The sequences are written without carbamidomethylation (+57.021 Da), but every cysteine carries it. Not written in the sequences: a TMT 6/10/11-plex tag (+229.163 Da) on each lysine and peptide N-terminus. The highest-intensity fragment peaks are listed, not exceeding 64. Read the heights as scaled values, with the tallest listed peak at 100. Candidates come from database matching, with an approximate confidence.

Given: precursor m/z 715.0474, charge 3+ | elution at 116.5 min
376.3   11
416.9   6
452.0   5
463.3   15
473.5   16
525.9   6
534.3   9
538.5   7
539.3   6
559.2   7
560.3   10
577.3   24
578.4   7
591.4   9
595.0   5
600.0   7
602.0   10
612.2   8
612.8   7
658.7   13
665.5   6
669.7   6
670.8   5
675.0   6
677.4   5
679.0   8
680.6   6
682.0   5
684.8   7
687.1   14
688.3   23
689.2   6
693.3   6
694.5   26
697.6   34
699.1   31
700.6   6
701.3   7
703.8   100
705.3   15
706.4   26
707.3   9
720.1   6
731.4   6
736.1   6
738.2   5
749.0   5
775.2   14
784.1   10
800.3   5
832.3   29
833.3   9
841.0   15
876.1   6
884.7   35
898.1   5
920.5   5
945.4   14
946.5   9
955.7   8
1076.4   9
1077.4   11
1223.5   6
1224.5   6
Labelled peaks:
376.3 → y1
463.3 → y2
577.3 → y3
705.3 → y4
920.5 → y6
534.3 → y7++
600.0 → y8++
591.4 → b3
832.3 → b5
945.4 → b6
1076.4 → b7
1223.5 → b8
612.2 → b8++
784.1 → b11++
841.0 → b12++
884.7 → b13++
559.2 → y3-H2O
560.3 → y3-NH3
688.3 → y4-NH3
578.4 → y3 13C
689.2 → y4-NH3 13C
833.3 → b5 13C
946.5 → b6 13C
1224.5 → b8 13C
Rank 1: VDFLQLMM[Oxidation]NTQNSK
P(correct): 98%
Mods: oxidation on M8 | Elemental formula: C87[13C]8H157N21[15N]2O28S2 | Intensity explained: 39% | Backbone bonds with an ion: 9 of 13 | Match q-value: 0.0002

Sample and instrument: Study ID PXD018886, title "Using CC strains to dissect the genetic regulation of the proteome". The analysed material came from Mus musculus. The sample: material: liver; strain: Collaborative Cross inbred strains (mixed); mixed: 10 Collaborative Cross mice of both sexes plus pooled reference channel. enzyme=trypsin. Measured on Orbitrap Fusion Lumos (CID). Low-resolution MS/MS; allow 0.5 m/z on fragment masses.